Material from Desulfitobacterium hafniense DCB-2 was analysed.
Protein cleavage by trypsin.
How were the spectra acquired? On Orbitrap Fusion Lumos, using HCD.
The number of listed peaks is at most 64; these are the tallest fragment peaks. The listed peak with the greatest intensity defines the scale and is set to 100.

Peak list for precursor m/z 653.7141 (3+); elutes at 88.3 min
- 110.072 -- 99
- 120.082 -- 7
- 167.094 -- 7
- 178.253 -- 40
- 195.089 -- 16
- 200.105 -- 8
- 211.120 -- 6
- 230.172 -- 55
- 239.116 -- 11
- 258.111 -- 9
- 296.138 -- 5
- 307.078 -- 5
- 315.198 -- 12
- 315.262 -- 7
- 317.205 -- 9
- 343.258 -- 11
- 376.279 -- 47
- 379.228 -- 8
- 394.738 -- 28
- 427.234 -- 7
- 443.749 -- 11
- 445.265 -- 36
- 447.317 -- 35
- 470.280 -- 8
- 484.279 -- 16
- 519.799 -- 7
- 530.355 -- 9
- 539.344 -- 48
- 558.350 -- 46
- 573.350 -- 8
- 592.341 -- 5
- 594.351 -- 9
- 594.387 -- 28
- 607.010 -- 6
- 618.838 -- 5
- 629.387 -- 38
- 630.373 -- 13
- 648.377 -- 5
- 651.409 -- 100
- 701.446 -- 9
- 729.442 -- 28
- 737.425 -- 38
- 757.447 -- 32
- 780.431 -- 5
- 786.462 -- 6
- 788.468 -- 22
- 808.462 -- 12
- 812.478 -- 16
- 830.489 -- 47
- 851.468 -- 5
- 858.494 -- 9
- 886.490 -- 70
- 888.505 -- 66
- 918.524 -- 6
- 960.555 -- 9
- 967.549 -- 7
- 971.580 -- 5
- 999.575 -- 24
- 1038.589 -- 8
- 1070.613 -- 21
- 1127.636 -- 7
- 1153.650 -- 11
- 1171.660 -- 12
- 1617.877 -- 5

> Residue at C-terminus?
Lysine, symbol K.

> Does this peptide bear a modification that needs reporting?
Yes. Modification list: a TMT 6/10/11-plex tag on the N-terminus and a TMT 6/10/11-plex tag on K14.

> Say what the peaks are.
y4: 651.409
Imm-H: 110.072
b6: 886.490
tag ion: 230.172
y1: 376.279
b3: 558.350
b4: 629.387
b2: 445.265
y2: 447.317
b5: 757.447
y3: 594.387
y5 2+: 394.738
b7: 999.575
y5: 788.468
b8: 1070.613
HG internal: 195.089
b9: 1171.660
TH internal: 239.116
b9-H2O: 1153.650
y7: 960.555
b1: 317.205
QE internal: 258.111
a3: 530.355
a6: 858.494
AQ internal: 200.105
Imm-F: 120.082
HG-CO internal: 167.094
TH-CO internal: 211.120
a7: 971.580
THG internal: 296.138

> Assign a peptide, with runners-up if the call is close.
1. [+229.1629]-SQIAQELATHGFAK[+229.1629], 0.99

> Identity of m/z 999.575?
The peak at m/z 999.575 belongs to b7, i.e. the first 7 residues (SQIAQEL), charge 1+.